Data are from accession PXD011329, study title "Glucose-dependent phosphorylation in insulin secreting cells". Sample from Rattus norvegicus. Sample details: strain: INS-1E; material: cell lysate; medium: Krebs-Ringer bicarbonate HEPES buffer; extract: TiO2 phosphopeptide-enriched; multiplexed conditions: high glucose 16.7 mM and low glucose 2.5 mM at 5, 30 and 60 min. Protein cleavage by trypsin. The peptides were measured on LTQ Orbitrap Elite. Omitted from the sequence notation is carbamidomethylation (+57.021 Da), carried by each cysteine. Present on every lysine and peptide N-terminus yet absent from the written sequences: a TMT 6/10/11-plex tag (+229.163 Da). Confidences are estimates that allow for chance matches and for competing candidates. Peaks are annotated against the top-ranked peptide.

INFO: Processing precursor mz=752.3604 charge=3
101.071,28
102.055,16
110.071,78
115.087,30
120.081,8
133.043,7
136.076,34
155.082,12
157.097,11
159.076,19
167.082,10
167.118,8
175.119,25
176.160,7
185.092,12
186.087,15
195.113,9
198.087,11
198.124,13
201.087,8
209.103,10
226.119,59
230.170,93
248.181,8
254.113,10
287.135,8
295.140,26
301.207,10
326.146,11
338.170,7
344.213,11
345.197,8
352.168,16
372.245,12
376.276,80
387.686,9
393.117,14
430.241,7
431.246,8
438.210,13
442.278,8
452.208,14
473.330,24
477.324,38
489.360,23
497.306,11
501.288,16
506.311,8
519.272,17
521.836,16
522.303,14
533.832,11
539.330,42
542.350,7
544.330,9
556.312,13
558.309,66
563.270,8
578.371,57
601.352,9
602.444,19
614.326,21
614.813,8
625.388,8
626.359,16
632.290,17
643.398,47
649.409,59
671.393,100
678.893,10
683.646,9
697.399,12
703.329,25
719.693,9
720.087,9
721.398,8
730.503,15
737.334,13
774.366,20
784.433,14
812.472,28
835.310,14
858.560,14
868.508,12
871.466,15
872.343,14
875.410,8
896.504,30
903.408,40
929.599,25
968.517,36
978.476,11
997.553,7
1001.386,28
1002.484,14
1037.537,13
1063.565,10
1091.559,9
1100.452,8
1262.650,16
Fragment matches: 376.276 = y1, 477.324 = y2, 578.371 = y3, 649.409 = y4, 812.472 = y5, 997.553 = y7, 345.197 = b1, 563.270 = b3, 872.343 = b6, 1001.386 = b7, 1100.452 = b8, 632.290 = b4-H3PO4, 703.329 = b5-H3PO4, 774.366 = b6-H3PO4, 903.408 = b7-H3PO4, 1002.484 = b8-H3PO4, 287.135 = int TGQ, 101.071 = Imm-Q, 102.055 = Imm-E, 136.076 = Imm-Y, 230.170 = whole tag
Proposed sequence: DSMS[Phospho]AAEVGTGQYATTK (98%)
Molecular formula: C86[13C]8H154N21[15N]2O36PS | Theoretical neutral mass: 2254.0594 Da | Cleavages seen: 11 of 16 | Source protein: Erythrocyte membrane protein band 4.1-like 3 (Epb41l3, A6KF70) | Position in protein: 462-478 | Protein's organism: Rattus norvegicus